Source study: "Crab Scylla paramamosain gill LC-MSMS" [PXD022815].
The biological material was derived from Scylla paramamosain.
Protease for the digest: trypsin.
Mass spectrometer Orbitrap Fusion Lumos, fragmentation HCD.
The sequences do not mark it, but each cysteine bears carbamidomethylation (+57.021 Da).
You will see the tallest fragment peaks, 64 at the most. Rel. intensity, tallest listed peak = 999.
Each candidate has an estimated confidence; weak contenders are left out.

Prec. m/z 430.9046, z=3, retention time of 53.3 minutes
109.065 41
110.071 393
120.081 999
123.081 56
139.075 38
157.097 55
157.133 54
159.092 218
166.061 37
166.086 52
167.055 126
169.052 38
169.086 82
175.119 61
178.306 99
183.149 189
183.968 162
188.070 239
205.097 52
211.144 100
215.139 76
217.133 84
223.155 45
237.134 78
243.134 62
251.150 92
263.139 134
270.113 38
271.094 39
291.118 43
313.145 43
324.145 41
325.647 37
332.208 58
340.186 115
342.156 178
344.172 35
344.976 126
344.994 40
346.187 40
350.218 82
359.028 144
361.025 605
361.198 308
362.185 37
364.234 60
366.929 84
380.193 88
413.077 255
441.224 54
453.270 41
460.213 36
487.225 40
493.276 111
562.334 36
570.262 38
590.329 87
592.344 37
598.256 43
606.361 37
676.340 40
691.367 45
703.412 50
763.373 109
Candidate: FPLEIHIVHW (moderate)
Peaks accounted for: {"immonium H": 110.071, "immonium F": 120.081, "immonium W": 159.092, "y_1": 205.097, "a_2": 217.133, "y_2-H2O": 324.145, "int. PLE": 340.186, "y_2": 342.156, "y_5²⁺": 346.187, "int. HIV": 350.218, "int. EIH-H2O": 362.185, "int. IHI": 364.234, "int. EIH": 380.193, "y_3": 441.224, "int. PLEI": 453.270, "int. LEIH": 493.276, "int. PLEIH": 590.329, "y_5": 691.367, "int. PLEIHI": 703.412}